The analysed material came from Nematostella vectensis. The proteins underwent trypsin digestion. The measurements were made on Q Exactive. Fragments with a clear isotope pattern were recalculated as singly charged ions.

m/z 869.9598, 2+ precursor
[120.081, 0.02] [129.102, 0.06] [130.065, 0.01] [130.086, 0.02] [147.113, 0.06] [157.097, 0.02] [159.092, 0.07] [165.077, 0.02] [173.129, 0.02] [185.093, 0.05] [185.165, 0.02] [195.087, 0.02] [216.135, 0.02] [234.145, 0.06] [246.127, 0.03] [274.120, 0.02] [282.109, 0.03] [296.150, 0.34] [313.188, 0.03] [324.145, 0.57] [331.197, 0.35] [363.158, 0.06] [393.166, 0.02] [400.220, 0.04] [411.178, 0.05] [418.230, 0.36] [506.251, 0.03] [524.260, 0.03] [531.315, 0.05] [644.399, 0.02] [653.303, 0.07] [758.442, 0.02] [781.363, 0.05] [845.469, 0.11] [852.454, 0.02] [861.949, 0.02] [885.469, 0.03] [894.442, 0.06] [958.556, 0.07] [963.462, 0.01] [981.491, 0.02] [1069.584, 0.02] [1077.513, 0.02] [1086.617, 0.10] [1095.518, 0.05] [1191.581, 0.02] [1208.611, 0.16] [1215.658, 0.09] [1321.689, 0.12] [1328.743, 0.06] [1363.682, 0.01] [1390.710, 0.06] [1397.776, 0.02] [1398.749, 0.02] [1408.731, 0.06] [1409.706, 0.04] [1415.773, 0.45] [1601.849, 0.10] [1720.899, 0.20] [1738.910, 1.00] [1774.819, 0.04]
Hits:
- HWSLEQLSNLISPSK (secure, 99%)
Chemical formula: C78H123N21O24; Calculated mass: 1737.9050 Da; Error: +0.0 ppm; Intensity explained: 89%; Cleavages seen: 14 of 14; Protein match: Tripeptidyl-peptidase 1 (NEMVEDRAFT_v1g242624, A7S3J9); Residues: 90-104; Neutral mass: 1737.905 Da
Explained peaks:
- 147.113: y1+
- 234.145: y2+
- 331.197: y3+
- 418.230: y4+
- 531.315: y5+
- 644.399: y6+
- 758.442: y7+
- 845.469: y8+
- 958.556: y9+
- 1086.617: y10+
- 1215.658: y11+
- 1328.743: y12+
- 1415.773: y13+
- 1601.849: y14+
- 324.145: b2+
- 411.178: b3+
- 524.260: b4+
- 653.303: b5+
- 781.363: b6+
- 894.442: b7+
- 1095.518: b9+
- 1208.611: b10+
- 1321.689: b11+
- 1408.731: b12+
- 129.102: y1-H2O+
- 130.086: y1-NH3+
- 216.135: y2-H2O+
- 313.188: y3-H2O+
- 400.220: y4-H2O+
- 1069.584: y10-NH3+
- 1397.776: y13-H2O+
- 1398.749: y13-NH3+
- 393.166: b3-H2O+
- 506.251: b4-H2O+
- 963.462: b8-H2O+
- 1077.513: b9-H2O+
- 1191.581: b10-NH3+
- 1390.710: b12-H2O+
- 296.150: a2+
- 1738.910: p+
- 157.097: int. SP-CO
- 185.093: int. SP
- 274.120: int. WS
- 159.092: imm W